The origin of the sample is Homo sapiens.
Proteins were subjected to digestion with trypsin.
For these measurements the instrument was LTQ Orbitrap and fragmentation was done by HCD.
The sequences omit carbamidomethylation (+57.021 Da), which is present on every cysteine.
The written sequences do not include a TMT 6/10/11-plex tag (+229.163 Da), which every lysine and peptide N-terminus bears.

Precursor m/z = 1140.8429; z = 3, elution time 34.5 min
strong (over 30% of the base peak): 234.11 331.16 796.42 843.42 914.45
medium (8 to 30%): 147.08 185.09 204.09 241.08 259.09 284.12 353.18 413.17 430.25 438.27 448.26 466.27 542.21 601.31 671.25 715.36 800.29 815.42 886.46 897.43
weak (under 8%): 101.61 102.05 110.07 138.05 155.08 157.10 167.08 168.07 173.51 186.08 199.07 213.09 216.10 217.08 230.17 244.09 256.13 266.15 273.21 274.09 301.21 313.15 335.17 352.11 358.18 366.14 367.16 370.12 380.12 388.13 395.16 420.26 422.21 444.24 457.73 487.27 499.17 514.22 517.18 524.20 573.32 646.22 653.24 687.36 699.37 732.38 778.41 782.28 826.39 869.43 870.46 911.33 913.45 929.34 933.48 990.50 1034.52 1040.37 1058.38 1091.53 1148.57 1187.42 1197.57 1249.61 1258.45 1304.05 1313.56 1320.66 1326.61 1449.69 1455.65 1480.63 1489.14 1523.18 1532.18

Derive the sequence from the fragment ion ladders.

Precursor record: m/z 1140.8429 | charge 3+ | neutral mass 3419.507 Da.

y series from the C-terminal end, starting value H2O + H+ (19.018):
y1 147.08: +128.06 = Q
y2 234.11: +87.03 = S
y3 331.16: +97.05 = P
y4 444.24: +113.08 = L/I
y? 699.37: +255.13 = an unresolved gap
y? 796.42: +97.05 = P
y? 933.48: +137.06 = H
y? 1034.52: +101.04 = T
y? 1148.57: +114.05 = N
y? 1249.61: +101.04 = T
y? 1320.66: +71.05 = A
y? 1449.69: +129.03 = E
Remainder from the last y ion to MH+: 1970.82 = an unresolved gap

b ions in order from the N-terminus, measured from a proton (1.007):
b1 301.21: +300.20 = A with the terminal +229.16
b2 430.25: +129.04 = E
b3 487.27: +57.02 = G
b4 601.31: +114.04 = N
b5 715.36: +114.05 = N
b6 843.42: +128.06 = Q
b7 914.45: +71.03 = A
b? 1197.57: +283.12 = possibly P + W
b? 1326.61: +129.04 = E
b? 1455.65: +129.04 = E

Given the precursor mass, the b ion at 1455.65 and the y ion at 1449.69 break bonds that are 516.18 apart: an unresolved gap

These singly charged ions give only part of the sequence: AEGNNQA<283.12>EE<516.18>EATNTHP<255.13>LPSQ. L stands for leucine or isoleucine, which have the same mass.

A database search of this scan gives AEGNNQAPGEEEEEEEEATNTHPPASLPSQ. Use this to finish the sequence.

283.12 = PGE (calculated 283.117)
516.18 = EEEE (calculated 516.170)
255.13 = PAS (calculated 255.122)
Total: 3419.508 Da calculated, 3419.507 Da from the precursor.

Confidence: 0.99
Assigned peaks:
147.08  y1
234.11  y2
331.16  y3
444.24  y4
699.37  y7
796.42  y8
933.48  y9
1034.52  y10
1148.57  y11
1249.61  y12
1320.66  y13
1449.69  y14
301.21  b1
430.25  b2
487.27  b3
601.31  b4
715.36  b5
843.42  b6
914.45  b7
1197.57  b10
1326.61  b11
1455.65  b12
1489.14  b26^2
216.10  y2-H2O
217.08  y2-NH3
313.15  y3-H2O
778.41  y8-H2O
826.39  b6-NH3
897.43  b7-NH3
1304.05  b22-H2O^2
1480.63  b26-NH3^2
273.21  a1
573.32  a4
687.36  a5
815.42  a6
886.46  a7
155.08  internal-PG
157.10  internal-PS-CO
167.08  internal-PS-H2O
185.09  internal-PS
241.08  internal-EE-H2O
256.13  internal-PAS
259.09  internal-EE
266.15  internal-PPA
284.12  internal-PGE
353.18  internal-PPAS
370.12  internal-EEE-H2O
388.13  internal-EEE
413.17  internal-PGEE
466.27  internal-PPASL
517.18  internal-EEEE
542.21  internal-PGEEE
671.25  internal-PGEEEE
102.05  immonium E
110.07  immonium H
230.17  cleaved tag